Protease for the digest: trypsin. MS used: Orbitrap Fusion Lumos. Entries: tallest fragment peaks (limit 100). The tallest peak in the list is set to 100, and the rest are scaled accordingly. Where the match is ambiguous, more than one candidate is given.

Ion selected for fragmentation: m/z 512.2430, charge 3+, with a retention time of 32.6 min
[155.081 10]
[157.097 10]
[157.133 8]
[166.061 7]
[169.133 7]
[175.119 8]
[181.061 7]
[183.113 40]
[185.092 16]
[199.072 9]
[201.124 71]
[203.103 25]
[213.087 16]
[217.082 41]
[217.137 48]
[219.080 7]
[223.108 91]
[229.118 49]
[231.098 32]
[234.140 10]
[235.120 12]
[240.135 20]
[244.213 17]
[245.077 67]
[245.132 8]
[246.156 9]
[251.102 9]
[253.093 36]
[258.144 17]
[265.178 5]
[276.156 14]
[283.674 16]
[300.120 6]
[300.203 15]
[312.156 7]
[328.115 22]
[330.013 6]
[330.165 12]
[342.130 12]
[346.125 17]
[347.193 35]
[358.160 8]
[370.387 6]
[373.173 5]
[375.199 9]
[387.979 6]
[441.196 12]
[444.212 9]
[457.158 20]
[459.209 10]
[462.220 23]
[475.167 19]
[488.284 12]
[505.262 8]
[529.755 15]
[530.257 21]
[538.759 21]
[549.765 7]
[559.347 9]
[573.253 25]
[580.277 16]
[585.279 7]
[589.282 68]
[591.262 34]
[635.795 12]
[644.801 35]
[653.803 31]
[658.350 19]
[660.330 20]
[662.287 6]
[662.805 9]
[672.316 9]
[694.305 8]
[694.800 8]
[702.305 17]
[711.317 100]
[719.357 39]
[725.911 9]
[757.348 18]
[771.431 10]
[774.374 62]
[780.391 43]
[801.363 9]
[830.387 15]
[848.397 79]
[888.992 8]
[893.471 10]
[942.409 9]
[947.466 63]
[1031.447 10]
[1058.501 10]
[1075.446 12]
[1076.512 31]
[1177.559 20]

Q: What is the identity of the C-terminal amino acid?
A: Lysine [K].

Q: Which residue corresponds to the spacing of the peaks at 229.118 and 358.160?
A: The match is glutamate (E): gap 129.042, residue mass 129.043.

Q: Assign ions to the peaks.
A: 276.156 y2 +EK, 347.193 y3 +A, 462.220 y4 +D, 591.262 y5 +E, 719.357 y6 +K, 848.397 y7 +E, 947.466 y8 +V, 1076.512 y9 +E, 538.759 y9^2+, 1177.559 y10 +T, 589.282 y10^2+, 653.803 y11^2+ +E, 711.317 y12^2+ +D, 229.118 b2 +LD, 358.160 b3 +E, 459.209 b4 +T, 694.800 b12^2+, 258.144 y2-H2O, 444.212 y4-H2O, 573.253 y5-H2O, 830.387 y7-H2O, 1058.501 y9-H2O, 529.755 y9-H2O^2+, 580.277 y10-H2O^2+, 644.801 y11-H2O^2+, 441.196 b4-H2O, 201.124 a2, 330.165 a3, 203.103 internal ET-CO, 213.087 internal ET-H2O, 217.082 internal DE-CO, 231.098 internal ET, 245.077 internal DE, 328.115 internal DET-H2O, 346.125 internal DET, 373.173 internal KED, 475.167 internal DETE

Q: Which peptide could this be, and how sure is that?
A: LDETEVEKEDAEK, probability 0.99
Likely also present: SYNGDLEAR, 2+, precursor 512.74. Ions: 175.119 y1, 246.156 y2, 251.102 b2, 375.199 y3, 488.284 y4, 660.330 y6, 774.374 y7